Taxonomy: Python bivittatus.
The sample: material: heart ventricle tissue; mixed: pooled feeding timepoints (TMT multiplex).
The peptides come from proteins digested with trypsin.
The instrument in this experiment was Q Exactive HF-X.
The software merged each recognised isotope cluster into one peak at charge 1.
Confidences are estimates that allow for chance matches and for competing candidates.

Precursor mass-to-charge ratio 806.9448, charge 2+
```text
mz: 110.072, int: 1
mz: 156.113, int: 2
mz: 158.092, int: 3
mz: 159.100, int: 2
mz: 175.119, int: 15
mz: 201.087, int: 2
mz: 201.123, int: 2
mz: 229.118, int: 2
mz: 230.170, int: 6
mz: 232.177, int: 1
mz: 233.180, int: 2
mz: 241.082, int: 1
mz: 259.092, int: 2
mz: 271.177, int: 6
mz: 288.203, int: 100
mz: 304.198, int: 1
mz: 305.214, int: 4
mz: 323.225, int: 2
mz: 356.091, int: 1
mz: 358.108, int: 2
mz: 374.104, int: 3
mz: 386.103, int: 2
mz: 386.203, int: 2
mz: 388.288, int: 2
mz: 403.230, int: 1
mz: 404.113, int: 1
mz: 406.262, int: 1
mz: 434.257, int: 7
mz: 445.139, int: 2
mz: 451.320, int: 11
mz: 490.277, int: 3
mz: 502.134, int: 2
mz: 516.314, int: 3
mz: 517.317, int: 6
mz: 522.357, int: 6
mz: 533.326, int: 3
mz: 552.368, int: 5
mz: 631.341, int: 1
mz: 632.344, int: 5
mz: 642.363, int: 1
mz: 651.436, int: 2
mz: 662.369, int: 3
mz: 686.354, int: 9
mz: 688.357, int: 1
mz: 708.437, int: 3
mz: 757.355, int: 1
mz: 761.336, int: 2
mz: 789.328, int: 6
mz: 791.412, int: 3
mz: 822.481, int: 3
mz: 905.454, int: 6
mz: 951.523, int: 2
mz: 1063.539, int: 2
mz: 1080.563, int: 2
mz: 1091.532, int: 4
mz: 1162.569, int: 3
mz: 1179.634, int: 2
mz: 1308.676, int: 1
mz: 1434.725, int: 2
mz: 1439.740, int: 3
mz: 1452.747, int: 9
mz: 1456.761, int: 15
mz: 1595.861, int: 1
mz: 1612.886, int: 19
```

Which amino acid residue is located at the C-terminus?
Lysine, written K.

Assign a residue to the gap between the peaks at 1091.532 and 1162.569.
The match is alanine (A): gap 71.037, residue mass 71.037.

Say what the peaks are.
451.320: y1 +K(+304.21) | 522.357: y2 +A | 708.437: y3 +W | 822.481: y4 +N | 951.523: y5 +E | 1080.563: y6 +E | 1179.634: y7 +V | 434.257: b1 +(+304.21)-E | 533.326: b2 +V | 662.369: b3 +E | 791.412: b4 +E | 905.454: b5 +N | 1091.532: b6 +W | 1162.569: b7 +A | 403.230: y4-NH3^2 | 1063.539: y6-NH3 | 406.262: a1 | 1612.886: prec | 305.214: tag ion

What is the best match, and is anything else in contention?
(+304.21)-EVEENWAK(+304.21) [0.99]

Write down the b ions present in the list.
b1, b2, b3, b4, b5, b6 and b7.

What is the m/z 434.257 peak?
The ion b1 gives the peak at m/z 434.257; it corresponds to the first residue (E), charge 1+.

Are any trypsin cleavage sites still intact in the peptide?
Missed cleavages: none.